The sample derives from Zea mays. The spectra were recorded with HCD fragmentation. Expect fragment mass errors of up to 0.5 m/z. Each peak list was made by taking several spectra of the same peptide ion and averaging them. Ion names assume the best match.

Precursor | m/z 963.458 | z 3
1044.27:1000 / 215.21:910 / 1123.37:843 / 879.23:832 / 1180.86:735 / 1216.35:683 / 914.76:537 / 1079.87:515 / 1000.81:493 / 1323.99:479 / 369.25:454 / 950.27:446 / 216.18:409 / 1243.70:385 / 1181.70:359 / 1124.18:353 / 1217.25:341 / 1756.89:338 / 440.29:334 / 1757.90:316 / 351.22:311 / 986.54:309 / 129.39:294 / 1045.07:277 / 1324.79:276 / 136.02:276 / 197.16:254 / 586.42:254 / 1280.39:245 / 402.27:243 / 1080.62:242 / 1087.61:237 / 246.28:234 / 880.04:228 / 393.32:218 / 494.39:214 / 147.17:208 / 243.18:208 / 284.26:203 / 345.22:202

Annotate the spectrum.
mz,ion
136.02,immonium Y
147.17,y1
197.16,y3²⁺
215.21,a2
243.18,b2
246.28,y2
369.25,b4-H2O
393.32,y3
440.29,b5-H2O
494.39,y4
586.42,y14³⁺
879.23,y14²⁺
914.76,y15²⁺
950.27,y16²⁺
1000.81,y17²⁺
1044.27,y18²⁺
1079.87,y19²⁺
1123.37,y20²⁺
1180.86,y21²⁺
1216.35,y22²⁺
1280.39,y24²⁺
1323.99,y25²⁺
1756.89,y14
1757.90,y14+i

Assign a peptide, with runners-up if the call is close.
EISGAADSASTAAPWDETSRDYLTFVK, 0.99

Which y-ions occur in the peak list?
y1, y2, y3, y4, y14, y15, y16, y17, y18, y19, y20, y21, y22, y24 and y25.

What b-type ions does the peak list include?
b2.

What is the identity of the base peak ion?
The peak at m/z 1044.27 is assigned to y18²⁺, which represents the last 18 residues (STAAPWDETSRDYLTFVK), charge 2+.